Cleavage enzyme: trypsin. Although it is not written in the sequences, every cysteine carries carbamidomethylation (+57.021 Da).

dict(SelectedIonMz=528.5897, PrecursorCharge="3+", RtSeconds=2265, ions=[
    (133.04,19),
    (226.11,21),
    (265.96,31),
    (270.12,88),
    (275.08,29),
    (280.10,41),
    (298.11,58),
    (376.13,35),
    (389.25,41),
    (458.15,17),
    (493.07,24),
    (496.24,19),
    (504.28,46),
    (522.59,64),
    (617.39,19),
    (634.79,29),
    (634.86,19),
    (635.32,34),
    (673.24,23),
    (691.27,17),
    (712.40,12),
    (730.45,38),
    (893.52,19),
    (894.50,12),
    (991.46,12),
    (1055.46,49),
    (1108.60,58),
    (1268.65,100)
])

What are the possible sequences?
EWCNTYLIDKNK (confident)

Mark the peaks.
C(cam) immonium: 133.04
y3+: 389.25
b3-H2O+: 458.15
y4+: 504.28
precursor-H2O+++: 522.59
b5-H2O+: 673.24
b5+: 691.27
y6+: 730.45
y7+: 893.52
y9+: 1108.60
y10+: 1268.65

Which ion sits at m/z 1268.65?
The peak at m/z 1268.65 comes from y10+, that is, the last 10 residues (CNTYLIDKNK), charge 1+.

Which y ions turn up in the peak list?
y3, y4, y6, y7, y9 and y10.